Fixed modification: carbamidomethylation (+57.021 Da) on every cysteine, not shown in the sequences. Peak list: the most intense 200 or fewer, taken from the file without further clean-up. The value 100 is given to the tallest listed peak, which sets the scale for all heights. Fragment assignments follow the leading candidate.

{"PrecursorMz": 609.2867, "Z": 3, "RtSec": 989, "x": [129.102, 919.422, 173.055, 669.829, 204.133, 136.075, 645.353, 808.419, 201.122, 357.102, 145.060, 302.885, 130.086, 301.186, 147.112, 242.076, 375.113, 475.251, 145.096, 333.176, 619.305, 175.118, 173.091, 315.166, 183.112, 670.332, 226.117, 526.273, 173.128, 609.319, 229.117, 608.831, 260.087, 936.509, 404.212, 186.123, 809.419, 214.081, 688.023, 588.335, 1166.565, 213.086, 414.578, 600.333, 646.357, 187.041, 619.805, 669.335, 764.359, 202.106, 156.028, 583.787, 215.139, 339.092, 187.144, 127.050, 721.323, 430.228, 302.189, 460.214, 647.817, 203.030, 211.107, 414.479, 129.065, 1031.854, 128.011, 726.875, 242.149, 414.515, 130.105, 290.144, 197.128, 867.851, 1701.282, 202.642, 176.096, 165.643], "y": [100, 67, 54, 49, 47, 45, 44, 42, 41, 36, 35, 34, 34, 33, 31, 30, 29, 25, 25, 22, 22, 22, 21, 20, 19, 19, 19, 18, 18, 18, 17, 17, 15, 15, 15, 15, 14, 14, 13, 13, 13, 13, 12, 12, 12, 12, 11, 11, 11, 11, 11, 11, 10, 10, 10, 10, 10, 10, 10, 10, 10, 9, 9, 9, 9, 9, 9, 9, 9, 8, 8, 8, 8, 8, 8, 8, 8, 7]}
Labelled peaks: 147.112 is y1 +K, 204.133 is y2 +G, 333.176 is y3 +E, 404.212 is y4 +A, 475.251 is y5 +A, 588.335 is y6 +L, 645.353 is y7 +G, 808.419 is y8 +Y, 936.509 is y9 +K, 526.273 is y10^2 +D, 1166.565 is y11 +N[Deamidated], 583.787 is y11^2, 619.305 is y12^2 +A, 669.829 is y13^2 +T, 173.055 is b2 +DG, 260.087 is b3 +S, 375.113 is b4 +D, 129.102 is y1-H2O, 130.086 is y1-NH3, 186.123 is y2-H2O, 315.166 is y3-H2O, 242.076 is b3-H2O, 357.102 is b4-H2O, 145.060 is a2, 145.096 is internal TA-CO, 173.091 is internal TA, 187.144 is internal IT-CO, 197.128 is internal IT-H2O, 201.122 is internal DI-CO, 215.139 is internal IT, 229.117 is internal DI, 242.149 is internal GLA, 136.075 is Imm-Y, 130.105 is y1-H2O 13C, 619.805 is y12^2 13C, 646.357 is y7 13C, 670.332 is y13^2 13C, 809.419 is y8 13C
Potential peptides: {"DGSDITAN[Deamidated]DKYGLAAEGK": 0.99}
Formula: C76H120N20O32
Calculated mass: 1824.8378 Da
Mass error: +0.3 ppm
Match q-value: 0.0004
Protein match: Myosin-binding protein C, cardiac-type (Mybpc3, O70468)
Protein positions: 45-62
Neutral mass: 1824.838 Da
Order taken from the database: D1-G2

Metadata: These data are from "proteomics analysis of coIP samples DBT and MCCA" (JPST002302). Derived from Mus musculus. The proteins underwent trypsin digestion. Mass spectrometer: Q Exactive. Fragmentation method: HCD.